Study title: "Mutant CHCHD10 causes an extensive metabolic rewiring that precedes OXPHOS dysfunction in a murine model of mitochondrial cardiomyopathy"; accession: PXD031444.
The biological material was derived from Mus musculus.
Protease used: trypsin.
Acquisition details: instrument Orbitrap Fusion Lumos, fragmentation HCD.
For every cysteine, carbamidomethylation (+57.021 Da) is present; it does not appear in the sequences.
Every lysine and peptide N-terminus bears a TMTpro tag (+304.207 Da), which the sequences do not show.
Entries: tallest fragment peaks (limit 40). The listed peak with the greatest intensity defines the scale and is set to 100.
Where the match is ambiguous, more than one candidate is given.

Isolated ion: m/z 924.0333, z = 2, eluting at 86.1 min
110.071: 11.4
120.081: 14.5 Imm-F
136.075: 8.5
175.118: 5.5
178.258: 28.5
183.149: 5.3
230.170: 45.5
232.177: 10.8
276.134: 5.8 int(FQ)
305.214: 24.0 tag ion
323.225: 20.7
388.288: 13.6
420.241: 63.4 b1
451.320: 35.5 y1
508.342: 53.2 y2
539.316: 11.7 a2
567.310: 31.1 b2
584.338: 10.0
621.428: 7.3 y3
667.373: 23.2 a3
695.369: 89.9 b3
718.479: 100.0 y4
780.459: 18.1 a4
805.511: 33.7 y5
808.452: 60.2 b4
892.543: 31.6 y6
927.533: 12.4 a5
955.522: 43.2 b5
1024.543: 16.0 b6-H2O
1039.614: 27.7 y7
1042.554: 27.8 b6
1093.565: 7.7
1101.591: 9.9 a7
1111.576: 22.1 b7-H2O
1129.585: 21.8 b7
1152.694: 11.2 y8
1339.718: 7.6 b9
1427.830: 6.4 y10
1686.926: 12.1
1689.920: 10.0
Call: DFQLFSSPLGK
Probability correct: 0.99
Molecular formula: C74[13C]14H137N15[15N]4O23 | Theoretical neutral mass: 1846.0486 Da | Intensity explained: 81% | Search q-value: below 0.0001 | Source protein: Serotransferrin (Tf, Q921I1) | Residues: 300-310 | Taxon: Mus musculus | Neutral mass: 1846.052 Da